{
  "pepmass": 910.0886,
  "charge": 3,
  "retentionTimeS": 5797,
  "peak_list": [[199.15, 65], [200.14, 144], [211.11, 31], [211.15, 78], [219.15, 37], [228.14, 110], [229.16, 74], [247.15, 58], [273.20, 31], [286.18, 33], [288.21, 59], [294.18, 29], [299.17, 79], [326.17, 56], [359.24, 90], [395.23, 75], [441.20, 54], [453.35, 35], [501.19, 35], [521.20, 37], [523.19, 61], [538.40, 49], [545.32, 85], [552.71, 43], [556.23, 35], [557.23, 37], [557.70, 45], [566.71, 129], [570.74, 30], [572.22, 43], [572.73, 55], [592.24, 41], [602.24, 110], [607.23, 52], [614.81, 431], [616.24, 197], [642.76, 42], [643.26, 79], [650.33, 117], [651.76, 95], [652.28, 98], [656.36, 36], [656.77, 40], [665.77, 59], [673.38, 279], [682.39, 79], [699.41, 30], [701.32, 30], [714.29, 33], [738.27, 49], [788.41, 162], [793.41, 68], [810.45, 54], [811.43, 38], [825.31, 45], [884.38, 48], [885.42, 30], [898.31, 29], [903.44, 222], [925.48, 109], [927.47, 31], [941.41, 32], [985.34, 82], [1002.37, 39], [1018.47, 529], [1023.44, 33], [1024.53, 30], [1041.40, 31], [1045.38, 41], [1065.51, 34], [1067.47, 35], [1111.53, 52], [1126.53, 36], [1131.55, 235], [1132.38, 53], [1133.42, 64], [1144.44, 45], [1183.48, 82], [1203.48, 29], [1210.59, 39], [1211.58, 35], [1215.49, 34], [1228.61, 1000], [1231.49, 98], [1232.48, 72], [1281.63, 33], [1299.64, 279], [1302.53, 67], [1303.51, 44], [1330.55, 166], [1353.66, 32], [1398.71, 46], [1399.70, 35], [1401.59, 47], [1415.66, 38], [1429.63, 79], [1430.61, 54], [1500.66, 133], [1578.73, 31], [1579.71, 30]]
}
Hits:
#1 VVSPSGHEDDC(+57.02)FVAPLDDDQWALR (0.99)
Calculated monoisotopic mass: 2727.2235 Da; Precursor mass error: +7.5 ppm; Intensity explained: 56%; From protein: Uncharacterized protein (IscW_ISCW022060, B7QB85); Residues: 559-582; Organism: Ixodes scapularis; Neutral mass: 2727.244 Da; Stretches of unproven order: P4-D10, L23-R24
Fragment assignments:
199.15,b2
211.15,int. PL
219.15,int. FV-28
247.15,int. FV
286.18,b3
288.21,y2
326.17,int. PLD
359.24,y3
441.20,int. PLDD
545.32,y4
556.23,int. PLDDD
592.24,b11^2
614.81,y10^2
650.33,y11^2
656.36,y5-17
656.77,b12-18^2
665.77,b12^2
673.38,y5
788.41,y6
903.44,y7
1018.47,y8
1023.44,b10
1131.55,y9
1183.48,b11
1210.59,y10-18
1211.58,y10-17
1228.61,y10
1281.63,y11-18
1299.64,y11
1330.55,b12
1398.71,y12
1429.63,b13
1500.66,b14
1579.71,b15-18

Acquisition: The study covers Ixodes scapularis and Oryctolagus cuniculus. Recorded for this sample: extract: urea protein extract, trypsin digest. Protease for the digest: trypsin. These spectra were measured on Q Exactive HF.